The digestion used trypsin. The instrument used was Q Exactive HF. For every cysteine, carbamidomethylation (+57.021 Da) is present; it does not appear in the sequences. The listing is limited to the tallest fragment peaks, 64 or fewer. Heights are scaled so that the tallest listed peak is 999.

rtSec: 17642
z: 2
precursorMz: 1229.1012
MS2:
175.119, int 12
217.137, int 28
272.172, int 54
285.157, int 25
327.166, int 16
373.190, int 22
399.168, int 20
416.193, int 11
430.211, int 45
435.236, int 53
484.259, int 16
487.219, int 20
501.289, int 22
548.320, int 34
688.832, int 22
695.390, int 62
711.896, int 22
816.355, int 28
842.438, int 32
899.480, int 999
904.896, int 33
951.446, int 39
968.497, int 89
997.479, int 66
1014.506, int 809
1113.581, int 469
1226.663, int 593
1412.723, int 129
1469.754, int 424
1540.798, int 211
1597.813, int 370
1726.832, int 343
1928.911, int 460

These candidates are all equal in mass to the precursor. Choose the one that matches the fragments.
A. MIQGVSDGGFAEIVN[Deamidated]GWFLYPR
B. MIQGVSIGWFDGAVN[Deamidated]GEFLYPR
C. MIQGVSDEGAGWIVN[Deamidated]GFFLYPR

Answer: C

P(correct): 99%
Identified fragments: 175.119 is y1, 217.137 is a2, 272.172 is y2, 285.157 is internal QGV, 373.190 is b3, 430.211 is b4, 435.236 is y3, 548.320 is y4, 695.390 is y5, 899.480 is y7, 997.479 is y8-NH3, 1014.506 is y8, 1113.581 is y9, 1226.663 is y10, 1412.723 is y11, 1469.754 is y12, 1540.798 is y13, 1597.813 is y14, 1928.911 is y17